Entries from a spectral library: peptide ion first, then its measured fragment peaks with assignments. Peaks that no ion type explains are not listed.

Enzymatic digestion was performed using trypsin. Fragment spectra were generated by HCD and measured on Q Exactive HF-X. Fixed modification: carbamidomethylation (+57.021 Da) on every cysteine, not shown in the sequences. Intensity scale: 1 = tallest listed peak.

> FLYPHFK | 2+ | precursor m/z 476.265
110.073:0.07 (imm. H)
120.083:1.00 (imm. F)
129.104:0.14 (y1-H2O+)
130.088:0.11 (y1-NH3+)
136.078:0.25 (imm. Y)
147.115:0.20 (y1+)
233.168:0.71 (a2+)
235.123:0.21 (internal PH)
257.143:0.05 (internal HF-CO)
261.163:0.23 (b2+)
276.174:0.05 (y2-H2O+)
285.139:0.17 (internal HF)
294.185:0.48 (y2+)
382.192:0.04 (internal PHF)
398.188:0.06 (internal YPH)
431.246:0.32 (y3+)
528.300:0.36 (y4+)
691.366:0.24 (y5+)
804.452:0.08 (y6+)
P(correct): 99%

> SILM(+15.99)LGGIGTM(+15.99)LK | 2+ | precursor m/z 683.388
104.055:0.08 (imm. M)
129.104:0.51 (y1-H2O+)
130.089:0.07 (y1-NH3+)
147.115:0.14 (y1+)
173.131:0.64 (a2+)
201.126:0.74 (b2+)
233.135:0.13 (internal LM(+15.99)-CO)
260.200:0.14 (y2+)
261.131:0.51 (internal LM(+15.99))
314.212:0.42 (b3+)
374.219:0.12 (internal ILM(+15.99))
407.236:0.09 (y3+)
443.240:0.13 (b4-H2O+)
444.753:0.26 (y9-NH3++)
461.248:0.35 (b4+)
501.312:0.09 (y5-CH4SO+)
551.331:0.10 (y11-CH4SO++)
565.311:0.32 (y5+)
583.327:0.09 (y11++)
651.385:0.07 (prec-CH4SO++)
671.414:0.09 (y7-CH4SO+)
678.401:0.09 (y6+)
728.440:0.38 (y8-CH4SO+)
735.417:0.19 (y7+)
792.439:0.78 (y8+)
841.527:0.21 (y9-CH4SO+)
888.497:1.00 (y9-NH3+)
905.526:0.53 (y9+)
988.564:0.15 (y10-CH4SO+)
1052.559:0.19 (y10+)
1101.645:0.08 (y11-CH4SO+)
P(correct): 99%

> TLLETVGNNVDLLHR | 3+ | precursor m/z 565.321
110.073:0.11 (imm. H)
173.131:0.22 (internal TV-CO)
175.121:0.25 (y1+)
187.147:1.00 (a2+)
201.127:0.11 (internal TV)
215.142:0.51 (b2+)
243.137:0.14 (internal LE)
312.185:0.12 (y2+)
326.175:0.07 (internal LET-H2O)
328.230:0.04 (b3+)
344.186:0.10 (internal LET)
425.268:0.10 (y3+)
519.286:0.10 (y9++)
538.353:0.14 (y4+)
568.820:0.08 (y10++)
619.344:0.10 (y11++)
653.382:0.36 (y5+)
683.869:0.05 (y12++)
740.412:0.08 (y13++)
752.451:0.08 (y6+)
866.497:0.07 (y7+)
980.542:0.06 (y8+)
1037.562:0.26 (y9+)
1136.637:0.05 (y10+)
1237.676:0.04 (y11+)
P(correct): 99%

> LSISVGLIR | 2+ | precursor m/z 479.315
158.094:0.04 (y1-NH3+)
173.131:0.42 (a2+)
175.122:0.25 (y1+)
183.116:0.10 (b2-H2O+)
201.126:0.46 (b2+)
271.181:0.03 (y2-NH3+)
288.207:0.04 (y2+)
296.201:0.13 (b3-H2O+)
383.234:0.06 (b4-H2O+)
458.315:0.48 (y4+)
557.385:0.32 (y5+)
644.418:1.00 (y6+)
757.504:0.46 (y7+)
826.521:0.04 (y8-H2O+)
844.536:0.40 (y8+)
P(correct): 99%